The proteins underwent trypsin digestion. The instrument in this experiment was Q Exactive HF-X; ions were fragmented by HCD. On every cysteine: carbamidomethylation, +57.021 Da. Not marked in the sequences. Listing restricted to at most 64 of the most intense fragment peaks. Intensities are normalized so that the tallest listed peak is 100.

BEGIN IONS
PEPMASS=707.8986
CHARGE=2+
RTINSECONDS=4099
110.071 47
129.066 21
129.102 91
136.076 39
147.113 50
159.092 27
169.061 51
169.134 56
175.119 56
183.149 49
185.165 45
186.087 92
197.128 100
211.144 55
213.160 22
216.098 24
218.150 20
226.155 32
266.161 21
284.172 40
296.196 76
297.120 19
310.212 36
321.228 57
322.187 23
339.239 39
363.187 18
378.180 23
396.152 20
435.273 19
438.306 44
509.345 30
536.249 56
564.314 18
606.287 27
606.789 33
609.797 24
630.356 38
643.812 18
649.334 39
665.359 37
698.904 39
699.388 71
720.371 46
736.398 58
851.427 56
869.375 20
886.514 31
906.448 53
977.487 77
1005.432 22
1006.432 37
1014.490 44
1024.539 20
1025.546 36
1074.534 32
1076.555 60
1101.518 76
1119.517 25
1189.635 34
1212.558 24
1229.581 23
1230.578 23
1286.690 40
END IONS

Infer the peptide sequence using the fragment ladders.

The neutral mass of the precursor (m/z 707.8986, 2+) is 1413.783 Da.

The y ions, taken from the C-terminus, build up from water plus a proton (19.018):
y1 147.113: +128.095 = K
y2 218.150: +71.037 = A
y3 378.180: +160.030 = C(+57.02)
y5 536.249: +158.069 = a gap that may be A + S, or G + T (this step gives no order)
y6 649.334: +113.085 = L/I
y7 720.371: +71.037 = A
y8 906.448: +186.077 = W
y9 977.487: +71.039 = A
y10 1076.555: +99.068 = V
y11 1189.635: +113.080 = L/I
y12 1286.690: +97.055 = P
MH+ minus the last y ion: 128.10 = K

b-ion ladder, read starting at the N-terminus, from a single proton (1.007):
b2 226.155: +225.148 = a gap that may be K + P (this step gives no order)
b3 339.239: +113.084 = L/I
b4 438.306: +99.067 = V
b5 509.345: +71.039 = A

Reading, N- to C-terminus: KPLVAWAL{158.069}CAK (unresolved stretches are given as masses). Mass does not tell L from I, so L stands for either.

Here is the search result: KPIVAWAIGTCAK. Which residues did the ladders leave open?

158.069: GT, 158.069 by calculation
Its calculated mass is 1413.780 Da, and the precursor gives 1413.783.

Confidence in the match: almost certain
Peak assignments: 129.102 (y(1)-18); 977.487 (y(9)); 699.388 (p-17^2); 1076.555 (y(10)); 321.228 (b(3)-18); 536.249 (y(5)); 906.448 (y(8)); 147.113 (y(1)); 720.371 (y(7)); 438.306 (b(4)); 1286.690 (y(12)); 339.239 (b(3)); 649.334 (y(6)); 310.212 (int(PIV)); 1189.635 (y(11)); 226.155 (b(2)); 509.345 (b(5)); 159.092 (immonium W); 378.180 (y(3)); 218.150 (y(2))
Further peaks fit a co-eluting peptide: GQQSYDATEIFR (2+), giving 175.119 (y(1)); 186.087 (b(2)); 322.187 (y(2)); 435.273 (y(3)); 564.314 (y(4)); 665.359 (y(5)); 736.398 (y(6)); 851.427 (y(7)); 1014.490 (y(8)); 1101.518 (y(9)); 1229.581 (y(10))